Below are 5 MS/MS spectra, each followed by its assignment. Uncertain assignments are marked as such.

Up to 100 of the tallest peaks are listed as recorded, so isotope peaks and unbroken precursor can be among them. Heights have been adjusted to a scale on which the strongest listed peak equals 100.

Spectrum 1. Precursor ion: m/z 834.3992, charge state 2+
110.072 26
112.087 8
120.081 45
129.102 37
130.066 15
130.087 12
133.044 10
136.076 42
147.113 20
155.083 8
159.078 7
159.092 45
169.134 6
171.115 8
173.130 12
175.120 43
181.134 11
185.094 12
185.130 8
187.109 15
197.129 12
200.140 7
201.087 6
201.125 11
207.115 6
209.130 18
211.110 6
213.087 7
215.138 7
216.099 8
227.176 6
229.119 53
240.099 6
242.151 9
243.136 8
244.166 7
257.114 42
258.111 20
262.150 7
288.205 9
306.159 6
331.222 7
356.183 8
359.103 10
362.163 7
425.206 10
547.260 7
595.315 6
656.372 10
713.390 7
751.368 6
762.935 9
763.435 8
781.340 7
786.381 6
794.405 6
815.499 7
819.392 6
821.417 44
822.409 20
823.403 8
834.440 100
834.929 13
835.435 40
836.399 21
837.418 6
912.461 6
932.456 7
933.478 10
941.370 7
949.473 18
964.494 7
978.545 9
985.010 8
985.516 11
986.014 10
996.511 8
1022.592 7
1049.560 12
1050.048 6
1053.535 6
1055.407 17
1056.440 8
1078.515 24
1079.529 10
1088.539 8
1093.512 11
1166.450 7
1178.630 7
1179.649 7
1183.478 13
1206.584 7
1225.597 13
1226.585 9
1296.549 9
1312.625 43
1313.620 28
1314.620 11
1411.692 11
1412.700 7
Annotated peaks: 175.120 is y1, 262.150 is y2, 595.315 is y5, 821.417 is y7, 949.473 is y8, 1078.515 is y9, 1225.597 is y10, 1312.625 is y11, 1411.692 is y12, 257.114 is b2, 356.183 is b3, 932.456 is y8-NH3, 425.206 is b4-H2O, 1056.440 is b9-NH3, 229.119 is a2, 112.087 is imm(R-NH3), 120.081 is imm(F), 1313.620 is y11+i, 1314.620 is y11+2i, 1412.700 is y12+i
Suggested sequence: (ac)-DVVSFEQPEFSVSR
Confidence: moderate
Alternative assignments: none
Measured neutral mass: 1666.784 Da

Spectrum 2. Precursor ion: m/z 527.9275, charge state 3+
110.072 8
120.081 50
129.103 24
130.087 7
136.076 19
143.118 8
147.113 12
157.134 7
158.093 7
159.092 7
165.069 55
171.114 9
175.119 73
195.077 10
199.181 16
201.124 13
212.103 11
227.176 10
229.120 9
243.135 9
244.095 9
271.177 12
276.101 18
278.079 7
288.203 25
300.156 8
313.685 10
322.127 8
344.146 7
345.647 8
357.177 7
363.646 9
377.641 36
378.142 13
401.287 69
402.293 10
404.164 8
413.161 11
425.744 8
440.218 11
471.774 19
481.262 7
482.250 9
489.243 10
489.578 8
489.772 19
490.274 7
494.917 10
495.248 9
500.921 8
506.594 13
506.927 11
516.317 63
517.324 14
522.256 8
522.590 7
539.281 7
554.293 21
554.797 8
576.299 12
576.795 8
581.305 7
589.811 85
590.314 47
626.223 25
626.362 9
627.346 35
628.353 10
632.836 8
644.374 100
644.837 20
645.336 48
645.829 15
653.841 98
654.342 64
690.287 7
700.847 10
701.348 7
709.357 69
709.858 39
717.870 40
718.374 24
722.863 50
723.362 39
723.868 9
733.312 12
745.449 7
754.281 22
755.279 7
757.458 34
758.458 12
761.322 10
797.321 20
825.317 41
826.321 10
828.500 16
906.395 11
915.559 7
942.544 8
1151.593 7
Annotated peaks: 175.119 is y1, 288.203 is y2, 401.287 is y3, 516.317 is y4, 644.374 is y5, 757.458 is y6, 828.500 is y7, 554.293 is y9^2, 589.811 is y10^2, 653.841 is y11^2, 717.870 is y12^2, 276.101 is b2, 404.164 is b3, 626.223 is b5, 754.281 is b6, 825.317 is b7, 158.093 is y1-NH3, 271.177 is y2-NH3, 626.362 is y5-H2O, 627.346 is y5-NH3, 313.685 is y5-H2O^2, 644.837 is y11-H2O^2, 709.357 is y12-NH3^2, 212.103 is b2-CH4SO, 690.287 is b6-CH4SO, 761.322 is b7-CH4SO, 797.321 is a7, 506.594 is prec-CH4SO^3, 522.256 is prec-NH3^3, 199.181 is int IL-CO, 201.124 is int DI-CO, 227.176 is int IL, 229.120 is int DI, 244.095 is int QD, 357.177 is int LQD, 402.293 is y3+i, 506.927 is prec-CH4SO^3+i, 517.324 is y4+i, 522.590 is prec-NH3^3+i, 554.797 is y9^2+i, 590.314 is y10^2+i, 628.353 is y5-NH3+i, 654.342 is y11^2+i, 709.858 is y12-NH3^2+i, 718.374 is y12^2+i, 755.279 is b6+i, 758.458 is y6+i, 826.321 is b7+i
Suggested sequence: M(ox)QQAEQALQDILR and a sodium ion in place of a proton (+21.982 Da), position not fixed by the fragments
Confidence: strong
Alternative assignments: none
From protein: Laminin subunit gamma-2 (LAMC2, Q13753); Measured neutral mass: 1580.761 Da

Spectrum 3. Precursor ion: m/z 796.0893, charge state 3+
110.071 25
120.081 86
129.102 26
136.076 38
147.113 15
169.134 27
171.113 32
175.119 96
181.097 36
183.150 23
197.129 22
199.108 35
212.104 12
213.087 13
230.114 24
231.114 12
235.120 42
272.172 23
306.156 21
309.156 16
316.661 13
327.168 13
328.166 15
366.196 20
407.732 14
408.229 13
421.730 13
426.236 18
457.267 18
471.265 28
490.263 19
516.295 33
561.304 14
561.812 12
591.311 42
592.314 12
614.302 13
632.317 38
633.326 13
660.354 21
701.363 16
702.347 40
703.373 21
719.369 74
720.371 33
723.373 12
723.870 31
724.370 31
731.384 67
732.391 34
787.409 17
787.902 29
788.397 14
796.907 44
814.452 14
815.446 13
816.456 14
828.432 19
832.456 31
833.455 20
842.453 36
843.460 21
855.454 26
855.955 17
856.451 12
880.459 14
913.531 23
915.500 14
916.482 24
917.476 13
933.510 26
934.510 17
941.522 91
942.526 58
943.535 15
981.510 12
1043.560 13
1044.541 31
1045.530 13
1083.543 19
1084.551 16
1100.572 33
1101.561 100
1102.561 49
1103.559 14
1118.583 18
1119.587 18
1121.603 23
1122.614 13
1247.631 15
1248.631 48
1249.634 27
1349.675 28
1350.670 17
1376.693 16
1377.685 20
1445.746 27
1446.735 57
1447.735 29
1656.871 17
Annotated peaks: none made
Suggested sequence: not identified
Measured neutral mass: 2385.246 Da

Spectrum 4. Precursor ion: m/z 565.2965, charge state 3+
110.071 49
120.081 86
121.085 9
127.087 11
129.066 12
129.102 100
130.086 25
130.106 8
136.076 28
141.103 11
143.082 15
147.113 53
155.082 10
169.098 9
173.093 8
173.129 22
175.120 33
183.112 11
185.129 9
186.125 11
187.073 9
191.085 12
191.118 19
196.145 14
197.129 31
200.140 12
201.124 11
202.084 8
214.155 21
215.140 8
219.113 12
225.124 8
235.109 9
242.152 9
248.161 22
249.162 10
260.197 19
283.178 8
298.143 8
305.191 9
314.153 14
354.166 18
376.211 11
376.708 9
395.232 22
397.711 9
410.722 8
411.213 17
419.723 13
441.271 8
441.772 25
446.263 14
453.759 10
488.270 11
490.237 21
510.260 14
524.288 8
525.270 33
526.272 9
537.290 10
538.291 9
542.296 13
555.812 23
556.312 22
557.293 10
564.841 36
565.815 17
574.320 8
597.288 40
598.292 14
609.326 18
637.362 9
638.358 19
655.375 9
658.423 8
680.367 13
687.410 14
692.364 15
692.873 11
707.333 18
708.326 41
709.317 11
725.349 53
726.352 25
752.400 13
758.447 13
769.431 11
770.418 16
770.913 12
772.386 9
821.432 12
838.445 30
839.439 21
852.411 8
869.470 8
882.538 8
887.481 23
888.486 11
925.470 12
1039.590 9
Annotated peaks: 147.113 is y1, 248.161 is y2, 395.232 is y3, 510.260 is y4, 597.288 is y5, 725.349 is y6, 838.445 is y7, 419.723 is y7^2, 925.470 is y8, 542.296 is b4, 655.375 is b5, 769.431 is b6, 129.102 is y1-H2O, 130.086 is y1-NH3, 707.333 is y6-H2O, 708.326 is y6-NH3, 354.166 is y6-H2O^2, 410.722 is y7-H2O^2, 411.213 is y7-NH3^2, 524.288 is b4-H2O, 525.270 is b4-NH3, 637.362 is b5-H2O, 638.358 is b5-NH3, 752.400 is b6-NH3, 376.211 is b6-H2O^2, 200.140 is a2, 120.081 is imm(F), 121.085 is imm(F)+i, 130.106 is y1-H2O+i, 526.272 is b4-NH3+i, 598.292 is y5+i, 726.352 is y6+i
Suggested sequence: QVK(cam)EINSLQSDFTK
Confidence: moderate
Alternative assignments: (cam)-QVKEINSLQSDFTK (very weak)
The doubt is over which residue is modified.
Measured neutral mass: 1692.868 Da

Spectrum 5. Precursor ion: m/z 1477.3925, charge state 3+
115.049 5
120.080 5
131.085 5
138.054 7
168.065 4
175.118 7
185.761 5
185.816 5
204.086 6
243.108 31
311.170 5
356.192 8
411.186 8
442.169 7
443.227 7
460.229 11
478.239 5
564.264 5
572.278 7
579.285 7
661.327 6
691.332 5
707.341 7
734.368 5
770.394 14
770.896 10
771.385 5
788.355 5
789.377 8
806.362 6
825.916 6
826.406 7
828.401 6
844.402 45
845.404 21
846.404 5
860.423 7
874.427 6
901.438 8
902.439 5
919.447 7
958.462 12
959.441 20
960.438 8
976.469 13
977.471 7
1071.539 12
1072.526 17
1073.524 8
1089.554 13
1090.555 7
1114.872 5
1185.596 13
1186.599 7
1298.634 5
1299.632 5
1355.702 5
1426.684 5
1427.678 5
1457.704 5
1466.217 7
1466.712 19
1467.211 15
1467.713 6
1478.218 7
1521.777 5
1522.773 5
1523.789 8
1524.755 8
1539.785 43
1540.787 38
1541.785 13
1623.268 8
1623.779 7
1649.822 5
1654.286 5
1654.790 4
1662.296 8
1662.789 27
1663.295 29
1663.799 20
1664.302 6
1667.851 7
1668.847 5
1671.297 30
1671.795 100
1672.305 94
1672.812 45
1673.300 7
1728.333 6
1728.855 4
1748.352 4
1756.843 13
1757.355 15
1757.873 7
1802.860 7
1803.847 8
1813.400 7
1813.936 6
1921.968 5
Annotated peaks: 175.118 is y1, 478.239 is y3, 579.285 is y4, 707.341 is y5, 844.402 is y6, 959.441 is y7, 1072.526 is y8, 1185.596 is y9, 1355.702 is y11, 1539.785 is y13, 770.394 is y13^2, 1667.851 is y14, 1466.217 is y25^2, 1671.297 is y29^2, 115.049 is b2, 243.108 is b3, 356.192 is b4, 443.227 is b5, 691.332 is b7, 806.362 is b8, 919.447 is b9, 976.469 is b10, 1089.554 is b11, 460.229 is y3-H2O, 1521.777 is y13-H2O, 1522.773 is y13-NH3, 1649.822 is y14-H2O, 825.916 is y14-NH3^2, 1457.704 is y25-NH3^2, 1662.296 is y29-H2O^2, 1662.789 is y29-NH3^2, 572.278 is b6-H2O, 788.355 is b8-H2O, 901.438 is b9-H2O, 958.462 is b10-H2O, 1071.539 is b11-H2O, 1299.632 is b25-H2O^2, 411.186 is int PPTD, 661.327 is int PPTDHL, 120.080 is imm(F), 770.896 is y13^2+i, 845.404 is y6+i, 846.404 is y6+2i, 902.439 is b9-H2O+i, 960.438 is y7+i, 977.471 is b10+i, 1073.524 is y8+i, 1090.555 is b11+i, 1186.599 is y9+i, 1466.712 is y25^2+i, 1467.211 is y25^2+2i, 1467.713 is y25^2+3i, 1523.789 is y13-NH3+i, 1540.787 is y13+i, 1541.785 is y13+2i, 1663.295 is y29-NH3^2+i, 1663.799 is y29-NH3^2+2i, 1664.302 is y29-NH3^2+3i, 1668.847 is y14+i, 1671.795 is y29^2+i, 1672.305 is y29^2+2i, 1672.812 is y29^2+3i
Suggested sequence: GGQLSFTDLGLPPTDHLQASFGFQTFQPSGILLDHQTW(ox)TR
Confidence: strong
Alternative assignments: none
Bonds covered: 21 of 39; From protein: Laminin subunit alpha-3 (LAMA3, Q16787); Measured neutral mass: 4429.156 Da

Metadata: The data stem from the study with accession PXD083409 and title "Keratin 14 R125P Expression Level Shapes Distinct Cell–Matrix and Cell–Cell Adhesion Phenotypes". Sample source (organism): Homo sapiens. Recorded for this sample: material: integrin adhesion complexes from keratinocytes; time: 72 h culture; extract: DTBP-crosslinked integrin adhesion complex isolation, in-gel trypsin digestion. The proteins had been digested by trypsin. For these measurements the instrument was Q Exactive HF.